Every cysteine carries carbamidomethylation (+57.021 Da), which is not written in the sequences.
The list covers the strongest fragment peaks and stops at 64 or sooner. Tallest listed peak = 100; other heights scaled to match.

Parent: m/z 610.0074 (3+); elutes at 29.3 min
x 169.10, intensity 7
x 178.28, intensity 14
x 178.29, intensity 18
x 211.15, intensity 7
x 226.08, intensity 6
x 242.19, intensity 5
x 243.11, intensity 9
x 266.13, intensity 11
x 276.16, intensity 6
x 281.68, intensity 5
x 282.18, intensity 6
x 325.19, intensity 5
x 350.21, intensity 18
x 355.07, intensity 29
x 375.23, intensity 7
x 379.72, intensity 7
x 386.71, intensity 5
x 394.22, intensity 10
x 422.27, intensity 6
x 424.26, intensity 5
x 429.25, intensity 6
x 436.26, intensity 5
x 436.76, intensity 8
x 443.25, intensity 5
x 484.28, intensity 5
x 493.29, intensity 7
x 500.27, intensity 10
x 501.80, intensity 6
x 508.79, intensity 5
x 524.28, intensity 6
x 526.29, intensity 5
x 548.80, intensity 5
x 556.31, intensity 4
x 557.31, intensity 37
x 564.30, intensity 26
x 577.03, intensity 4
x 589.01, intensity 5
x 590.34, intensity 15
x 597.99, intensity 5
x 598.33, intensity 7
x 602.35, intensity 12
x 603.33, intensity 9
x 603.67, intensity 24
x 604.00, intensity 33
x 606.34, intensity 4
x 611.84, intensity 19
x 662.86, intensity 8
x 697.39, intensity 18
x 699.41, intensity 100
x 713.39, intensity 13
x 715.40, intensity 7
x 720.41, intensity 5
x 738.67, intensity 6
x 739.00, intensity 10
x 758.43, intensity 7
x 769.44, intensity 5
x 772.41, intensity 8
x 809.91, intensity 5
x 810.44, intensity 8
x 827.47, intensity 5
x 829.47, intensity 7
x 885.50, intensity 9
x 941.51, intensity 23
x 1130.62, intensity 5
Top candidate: HQKPVPALNQP(ox)GGIVEK
Reliability: 30%
Neutral mass: 1827.000 Da
Peaks accounted for:
266.13 b2
276.16 y2
282.18 internal-PAL
375.23 y3
379.72 b7(2+)
394.22 b3
436.26 b8(2+)
484.28 b9-18(2+)
493.29 b9(2+)
524.28 internal-PALNQ
548.80 b10-17(2+)
557.31 b10(2+)
590.34 b5
602.35 y6
604.00 prec-18(3+)
697.39 y7-18
715.40 y7
758.43 b7

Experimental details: The sample analysed here came from Escherichia coli. Cleavage enzyme: trypsin. Fragmentation by HCD; spectra measured on Orbitrap Fusion Lumos.